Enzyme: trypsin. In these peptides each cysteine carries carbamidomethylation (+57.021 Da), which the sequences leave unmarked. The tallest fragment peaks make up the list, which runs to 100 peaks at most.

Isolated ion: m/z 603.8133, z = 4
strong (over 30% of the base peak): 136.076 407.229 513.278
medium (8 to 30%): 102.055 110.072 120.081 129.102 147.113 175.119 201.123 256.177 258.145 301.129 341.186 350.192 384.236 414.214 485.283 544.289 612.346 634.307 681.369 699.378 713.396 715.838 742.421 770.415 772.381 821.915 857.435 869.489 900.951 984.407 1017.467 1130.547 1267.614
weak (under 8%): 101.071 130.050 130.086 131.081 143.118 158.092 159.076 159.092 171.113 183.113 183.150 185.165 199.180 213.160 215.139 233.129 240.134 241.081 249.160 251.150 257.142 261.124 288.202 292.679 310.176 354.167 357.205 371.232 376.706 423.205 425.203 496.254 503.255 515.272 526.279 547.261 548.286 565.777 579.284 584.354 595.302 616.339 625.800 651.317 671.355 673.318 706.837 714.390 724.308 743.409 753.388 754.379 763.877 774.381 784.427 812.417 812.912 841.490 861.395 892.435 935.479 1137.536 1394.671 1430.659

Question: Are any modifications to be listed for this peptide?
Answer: Modifications to report: none.

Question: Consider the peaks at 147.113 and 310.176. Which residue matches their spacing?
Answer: That is a gap of 163.063, so it matches tyrosine (Y) (residue mass 163.063).

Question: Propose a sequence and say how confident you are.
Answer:
1. RVQEVSAVLYHLDQTEHPYK (confidence 0.99)

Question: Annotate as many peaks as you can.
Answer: 513.278 = b4, 136.076 = Imm-Y, 407.229 = y3, 129.102 = y1-18, 110.072 = Imm-H, 384.236 = b3, 770.415 = b7, 634.307 = y10^2, 900.951 = y15^2, 612.346 = b5, 715.838 = y11^2, 772.381 = y12^2, 120.081 = b2-17^2, 1130.547 = y9, 485.283 = a4, 102.055 = Imm-E, 681.369 = b6-18, 821.915 = y13^2, 699.378 = b6, 147.113 = y1, 1017.467 = y8, 258.145 = int(VSA), 1267.614 = y10, 869.489 = b8, 857.435 = y14^2, 256.177 = b2, 341.186 = b6-18^2, 414.214 = int(LYH), 301.129 = int(YH), 350.192 = b6^2, 742.421 = a7, 544.289 = y4, 233.129 = int(PY-28), 130.086 = y1-17, 101.071 = Imm-Q, 261.124 = int(PY), 131.081 = int(SA-28), 159.076 = int(SA), 251.150 = int(HL), 584.354 = a5, 774.381 = y6, 185.165 = int(VL-28), 892.435 = y15-17^2, 310.176 = y2, 257.142 = b4^2, 171.113 = int(AV), 526.279 = y4-18, 143.118 = int(AV-28), 371.232 = int(SAVL), 812.912 = y13-18^2, 1430.659 = y11, 240.134 = int(VSA-18), 496.254 = b4-17, 706.837 = y11-18^2, 753.388 = b7-17, 376.706 = b7-18^2, 213.160 = int(VL), 841.490 = a8, 423.205 = y10^3, 565.777 = y9^2, 625.800 = y10-17^2

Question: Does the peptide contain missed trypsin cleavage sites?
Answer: 1 found, after R1.

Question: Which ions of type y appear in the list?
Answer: y1, y2, y3, y4, y6, y8, y9, y10, y11, y12, y13, y14 and y15.

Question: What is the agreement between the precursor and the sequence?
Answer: The deviation from the calculated m/z of 603.8131 is +0.3 ppm.